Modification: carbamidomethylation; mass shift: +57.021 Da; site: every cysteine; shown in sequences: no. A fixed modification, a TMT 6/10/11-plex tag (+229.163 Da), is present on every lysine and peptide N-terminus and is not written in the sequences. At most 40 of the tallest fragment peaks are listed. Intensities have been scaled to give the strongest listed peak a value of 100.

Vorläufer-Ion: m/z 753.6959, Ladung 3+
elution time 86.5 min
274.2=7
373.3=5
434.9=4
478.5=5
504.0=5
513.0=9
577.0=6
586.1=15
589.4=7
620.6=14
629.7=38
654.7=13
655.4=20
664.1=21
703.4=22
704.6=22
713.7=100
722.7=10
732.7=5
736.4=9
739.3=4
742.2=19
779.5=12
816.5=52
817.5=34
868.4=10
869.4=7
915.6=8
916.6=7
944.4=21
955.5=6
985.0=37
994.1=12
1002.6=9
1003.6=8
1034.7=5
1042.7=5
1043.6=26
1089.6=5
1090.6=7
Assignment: SCDFESSQSSVINDTVVR - confident
PTMs: only the fixed ones | Error: -1.3 ppm | Bond coverage: 11 of 17 | Protein: Centrosome-associated protein 350 (CEP350, Q5VT06) | Precursor neutral mass: 2258.066 Da
Peak identities:
* 274.2 = y2
* 373.3 = y3
* 586.1 = b8²⁺
* 589.4 = y5
* 620.6 = b9-H2O²⁺
* 629.7 = b9²⁺
* 664.1 = b10-H2O²⁺
* 703.4 = y6
* 713.7 = b11-H2O²⁺
* 722.7 = b11²⁺
* 739.3 = b4
* 816.5 = y7
* 817.5 = y7 13C
* 868.4 = b5
* 869.4 = b5 13C
* 915.6 = y8
* 955.5 = b6
* 1002.6 = y9
* 1089.6 = y10

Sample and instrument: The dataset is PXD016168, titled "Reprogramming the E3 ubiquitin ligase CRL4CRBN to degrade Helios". Biological source: Homo sapiens. The protein sample was treated with trypsin for digestion. Peptides were fragmented with CID and the spectra were recorded on Orbitrap Fusion Lumos. MS2 resolution: low (0.5 m/z tolerance).